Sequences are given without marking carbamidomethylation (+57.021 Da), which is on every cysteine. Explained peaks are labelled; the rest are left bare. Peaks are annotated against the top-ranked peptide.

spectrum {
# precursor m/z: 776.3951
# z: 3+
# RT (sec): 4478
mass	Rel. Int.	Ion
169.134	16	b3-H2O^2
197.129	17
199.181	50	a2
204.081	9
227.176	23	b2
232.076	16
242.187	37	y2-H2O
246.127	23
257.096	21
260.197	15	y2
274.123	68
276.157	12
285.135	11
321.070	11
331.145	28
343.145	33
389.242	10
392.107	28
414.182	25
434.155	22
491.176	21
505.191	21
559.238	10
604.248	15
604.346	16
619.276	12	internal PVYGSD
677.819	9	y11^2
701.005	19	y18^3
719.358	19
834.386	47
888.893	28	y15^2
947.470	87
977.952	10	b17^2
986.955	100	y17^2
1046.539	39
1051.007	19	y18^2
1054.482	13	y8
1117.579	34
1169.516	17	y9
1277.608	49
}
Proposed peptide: ILKPVYGSDGKDYDNECLLK (very likely, 90%)
Error: +5.1 ppm | Bonds covered: 8 of 19 | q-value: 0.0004 | Observed mass: 2326.163 Da | Termini: one end was not made by the enzyme | Order not shown by the fragments: P4-V5, Y6-D9, G10-K11, Y13-C17, L19-K20

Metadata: Species: Nematostella vectensis. Conditions of this sample: material: whole polyps (3 females pooled); strain: North Carolina population; treatment: control (20 °C, normal conditions). Enzyme used for proteolysis: trypsin. Fragmentation by HCD; spectra measured on Q Exactive.